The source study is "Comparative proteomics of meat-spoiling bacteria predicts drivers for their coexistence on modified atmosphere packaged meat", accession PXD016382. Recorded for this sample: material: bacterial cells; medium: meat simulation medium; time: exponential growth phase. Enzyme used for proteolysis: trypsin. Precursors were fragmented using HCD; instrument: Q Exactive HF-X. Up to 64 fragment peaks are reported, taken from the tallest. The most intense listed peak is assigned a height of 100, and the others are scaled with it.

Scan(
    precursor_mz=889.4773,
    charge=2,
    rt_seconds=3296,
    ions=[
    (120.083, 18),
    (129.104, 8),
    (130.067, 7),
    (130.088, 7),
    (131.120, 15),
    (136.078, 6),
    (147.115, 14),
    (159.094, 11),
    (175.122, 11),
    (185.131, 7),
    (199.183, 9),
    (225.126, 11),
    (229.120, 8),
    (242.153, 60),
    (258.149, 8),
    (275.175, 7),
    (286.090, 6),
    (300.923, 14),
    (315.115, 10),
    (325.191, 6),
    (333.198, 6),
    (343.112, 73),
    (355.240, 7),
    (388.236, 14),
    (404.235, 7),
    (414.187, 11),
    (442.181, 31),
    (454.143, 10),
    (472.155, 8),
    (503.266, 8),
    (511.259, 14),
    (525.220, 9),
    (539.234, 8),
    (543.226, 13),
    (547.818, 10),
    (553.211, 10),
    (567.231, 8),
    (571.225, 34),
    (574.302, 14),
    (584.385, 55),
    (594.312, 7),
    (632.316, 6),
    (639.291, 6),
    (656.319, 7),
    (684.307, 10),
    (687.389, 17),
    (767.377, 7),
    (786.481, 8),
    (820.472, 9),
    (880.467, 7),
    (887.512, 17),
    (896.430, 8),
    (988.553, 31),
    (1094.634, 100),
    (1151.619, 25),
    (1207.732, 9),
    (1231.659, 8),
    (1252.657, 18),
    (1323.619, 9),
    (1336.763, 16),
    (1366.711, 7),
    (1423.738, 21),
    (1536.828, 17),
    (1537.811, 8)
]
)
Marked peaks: y1 +K = 147.115, y2 +Q = 275.175, y5 +PLV = 584.385, y10 = 1094.634, y10++ = 547.818, y12 +EI = 1336.763, b3 +GD[Dehydrated]M = 286.090, b4 +G = 343.112, b5 +V = 442.181, b6 +E = 571.225, b7 +I = 684.307, y1-H2O = 129.104, y1-NH3 = 130.088, y2-NH3 = 258.149, b6-H2O = 553.211, a4 = 315.115, a5 = 414.187, a7 = 656.319, parent-H2O++ = 880.467, internal PAENV = 511.259
Best hit: GD[Dehydrated]MGVEIPAENVPLVQK (probable)
Mass error: +18.0 ppm
Intensity explained: 45%
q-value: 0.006
Protein match: Pyruvate kinase (pyk, A0AB35G0F5)
Taxon: Leuconostoc gelidum
Observed mass: 1776.940 Da
Residues whose order the peaks leave open: G1-M3, P8-V12, P13-V15